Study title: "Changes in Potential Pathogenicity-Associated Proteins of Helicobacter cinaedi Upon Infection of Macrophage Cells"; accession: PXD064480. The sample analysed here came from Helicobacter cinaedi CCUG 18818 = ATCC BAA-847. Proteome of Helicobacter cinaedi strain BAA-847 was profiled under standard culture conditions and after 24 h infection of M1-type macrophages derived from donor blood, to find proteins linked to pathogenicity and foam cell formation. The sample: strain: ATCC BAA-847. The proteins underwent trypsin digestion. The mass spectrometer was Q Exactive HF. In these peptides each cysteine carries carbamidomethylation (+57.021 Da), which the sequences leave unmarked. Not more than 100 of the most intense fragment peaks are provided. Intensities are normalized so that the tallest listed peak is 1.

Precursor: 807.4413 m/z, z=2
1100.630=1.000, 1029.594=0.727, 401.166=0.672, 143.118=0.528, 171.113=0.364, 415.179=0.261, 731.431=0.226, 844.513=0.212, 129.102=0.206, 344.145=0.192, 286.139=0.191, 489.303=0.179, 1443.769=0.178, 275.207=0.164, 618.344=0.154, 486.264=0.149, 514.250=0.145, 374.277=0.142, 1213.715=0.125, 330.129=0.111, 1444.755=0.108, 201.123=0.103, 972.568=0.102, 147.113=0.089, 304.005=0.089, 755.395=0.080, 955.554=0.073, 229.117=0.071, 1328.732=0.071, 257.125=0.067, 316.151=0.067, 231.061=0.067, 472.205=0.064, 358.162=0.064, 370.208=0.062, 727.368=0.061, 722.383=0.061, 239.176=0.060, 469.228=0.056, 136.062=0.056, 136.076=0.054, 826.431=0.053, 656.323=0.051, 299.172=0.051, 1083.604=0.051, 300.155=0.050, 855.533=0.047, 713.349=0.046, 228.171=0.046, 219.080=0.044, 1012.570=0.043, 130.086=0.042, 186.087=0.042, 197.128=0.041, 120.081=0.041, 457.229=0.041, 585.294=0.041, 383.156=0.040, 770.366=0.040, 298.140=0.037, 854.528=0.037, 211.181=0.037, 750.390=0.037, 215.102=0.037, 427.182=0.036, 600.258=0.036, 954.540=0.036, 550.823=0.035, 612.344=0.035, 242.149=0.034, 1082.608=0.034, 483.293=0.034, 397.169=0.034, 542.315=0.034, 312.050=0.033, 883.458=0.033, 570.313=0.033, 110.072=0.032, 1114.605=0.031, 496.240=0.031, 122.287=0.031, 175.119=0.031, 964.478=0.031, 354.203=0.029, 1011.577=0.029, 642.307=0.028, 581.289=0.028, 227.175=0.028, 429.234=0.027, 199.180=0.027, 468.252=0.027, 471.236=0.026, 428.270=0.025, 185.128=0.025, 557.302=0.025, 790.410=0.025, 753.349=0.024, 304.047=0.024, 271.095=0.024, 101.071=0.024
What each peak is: 147.113: y1 | 275.207: y2 | 374.277: y3 | 489.303: y4 | 618.344: y5 | 731.431: y6 | 844.513: y7 | 972.568: y8 | 1029.594: y9 | 1100.630: y10 | 550.823: y10 2+ | 1213.715: y11 | 1328.732: y12 | 1443.769: y13 | 722.383: y13 2+ | 171.113: b2 | 286.139: b3 | 401.166: b4 | 514.250: b5 | 585.294: b6 | 642.307: b7 | 770.366: b8 | 883.458: b9 | 129.102: y1-H2O | 130.086: y1-NH3 | 955.554: y8-NH3 | 1011.577: y9-H2O | 1012.570: y9-NH3 | 1082.608: y10-H2O | 1083.604: y10-NH3 | 383.156: b4-H2O | 496.240: b5-H2O | 753.349: b8-NH3 | 143.118: a2 | 185.128: internal IA | 186.087: internal GQ | 199.180: internal IL-CO | 201.123: internal DI-CO | 215.102: internal VD | 227.175: internal IL | 228.171: internal VK | 229.117: internal DI | 231.061: internal DD | 242.149: internal QI | 257.125: internal AGQ | 299.172: internal GQI | 300.155: internal DIA | 330.129: internal VDD | 344.145: internal DDI | 358.162: internal LED | 370.208: internal IAGQ | 415.179: internal DDIA | 457.229: internal LEDV | 101.071: immonium Q
Best candidate: AVDDIAGQILEDVKK
Confidence in the match: very strong
Elemental formula: C70H120N18O25
Mass error: +0.5 ppm
Cleavages seen: 13 of 14
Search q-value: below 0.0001
Source protein: Methyl-accepting chemotaxis protein (HCBAA847_1823, A0AAI8QHS2)